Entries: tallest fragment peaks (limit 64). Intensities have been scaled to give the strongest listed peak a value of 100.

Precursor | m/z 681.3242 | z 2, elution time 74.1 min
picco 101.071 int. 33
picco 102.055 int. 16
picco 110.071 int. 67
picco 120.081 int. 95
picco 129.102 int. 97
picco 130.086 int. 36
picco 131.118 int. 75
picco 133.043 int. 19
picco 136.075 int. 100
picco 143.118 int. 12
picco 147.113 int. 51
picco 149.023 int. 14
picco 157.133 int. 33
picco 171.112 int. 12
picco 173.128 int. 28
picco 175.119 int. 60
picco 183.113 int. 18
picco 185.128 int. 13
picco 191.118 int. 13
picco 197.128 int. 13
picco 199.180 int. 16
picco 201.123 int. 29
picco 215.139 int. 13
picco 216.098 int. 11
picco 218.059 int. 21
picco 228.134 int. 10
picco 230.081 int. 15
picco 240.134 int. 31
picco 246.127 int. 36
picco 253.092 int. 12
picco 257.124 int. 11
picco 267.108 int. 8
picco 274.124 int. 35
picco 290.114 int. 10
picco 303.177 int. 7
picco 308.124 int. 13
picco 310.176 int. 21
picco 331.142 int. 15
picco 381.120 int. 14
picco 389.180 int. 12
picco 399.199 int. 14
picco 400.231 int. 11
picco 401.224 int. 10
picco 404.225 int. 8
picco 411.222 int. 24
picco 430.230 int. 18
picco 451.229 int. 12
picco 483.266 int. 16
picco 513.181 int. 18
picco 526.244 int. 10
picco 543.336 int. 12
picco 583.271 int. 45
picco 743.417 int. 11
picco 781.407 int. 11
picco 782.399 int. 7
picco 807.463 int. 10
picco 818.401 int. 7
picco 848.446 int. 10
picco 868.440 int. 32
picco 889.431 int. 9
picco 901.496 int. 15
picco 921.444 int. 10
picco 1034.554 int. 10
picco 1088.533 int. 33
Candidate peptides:
1. LC(cam)GYSVVGDTYK (almost certain)
Mods: carbamidomethylation on C2
Calculated mass: 1360.6333 Da
Error: +0.4 ppm
Share of listed intensity explained: 40%
Bond coverage: 9 of 11
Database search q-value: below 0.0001
Neutral mass: 1360.634 Da
Assignments:
- 147.113: y1
- 310.176: y2
- 411.222: y3
- 526.244: y4
- 583.271: y5
- 781.407: y7
- 868.440: y8
- 1088.533: y10
- 274.124: b2
- 331.142: b3
- 129.102: y1-H2O
- 130.086: y1-NH3
- 246.127: a2
- 290.114: GYS-H2O internal
- 308.124: GYS internal
- 381.120: C(cam)GY internal
- 133.043: immonium C(cam)
- 136.075: immonium Y

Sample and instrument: Source species: Schistosoma mansoni. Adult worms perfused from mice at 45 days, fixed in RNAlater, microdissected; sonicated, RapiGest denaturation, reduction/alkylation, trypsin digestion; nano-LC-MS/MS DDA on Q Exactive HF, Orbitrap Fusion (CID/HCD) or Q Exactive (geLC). Recorded for this sample: material: male head; time: adult, 45 days after mouse infection; sex: male. Protease for the digest: trypsin.